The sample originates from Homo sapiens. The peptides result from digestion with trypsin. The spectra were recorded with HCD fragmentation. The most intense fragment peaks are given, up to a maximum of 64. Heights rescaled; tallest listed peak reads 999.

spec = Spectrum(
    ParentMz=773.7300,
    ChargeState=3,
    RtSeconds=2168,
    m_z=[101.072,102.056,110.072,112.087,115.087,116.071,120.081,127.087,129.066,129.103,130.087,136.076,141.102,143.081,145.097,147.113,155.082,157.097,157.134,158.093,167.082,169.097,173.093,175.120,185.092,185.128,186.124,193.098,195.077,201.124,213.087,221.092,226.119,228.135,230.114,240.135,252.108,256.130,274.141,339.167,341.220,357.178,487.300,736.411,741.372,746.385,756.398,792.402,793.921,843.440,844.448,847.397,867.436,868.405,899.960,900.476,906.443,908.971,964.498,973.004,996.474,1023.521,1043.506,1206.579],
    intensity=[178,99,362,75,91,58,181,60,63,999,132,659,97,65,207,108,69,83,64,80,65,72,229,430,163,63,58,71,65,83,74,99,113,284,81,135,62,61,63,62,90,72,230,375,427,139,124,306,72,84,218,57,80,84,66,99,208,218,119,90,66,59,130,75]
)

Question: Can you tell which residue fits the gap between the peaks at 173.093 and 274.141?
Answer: Measured gap 101.048 versus residue mass 101.048: a match to threonine (T).

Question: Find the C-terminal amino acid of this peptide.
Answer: Arginine (R).

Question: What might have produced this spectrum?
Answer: TATTQETDGFQVKRPGDVNVR (0.99)

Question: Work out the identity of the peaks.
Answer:
175.12: y1
736.41: y13(2+)
487.30: y4
173.09: b2
844.45: y15(2+)
908.97: y16(2+)
145.10: a2
120.08: immonium F
101.07: immonium Q
756.40: y7
102.06: immonium E
973.00: y17(2+)
158.09: y1-17
112.09: immonium R-17
793.92: y14(2+)
357.18: b4-18
155.08: b2-18
899.96: y16-18(2+)
274.14: b3
256.13: b3-18
1023.52: y18(2+)

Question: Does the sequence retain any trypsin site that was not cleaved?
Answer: 1 missed: after K13.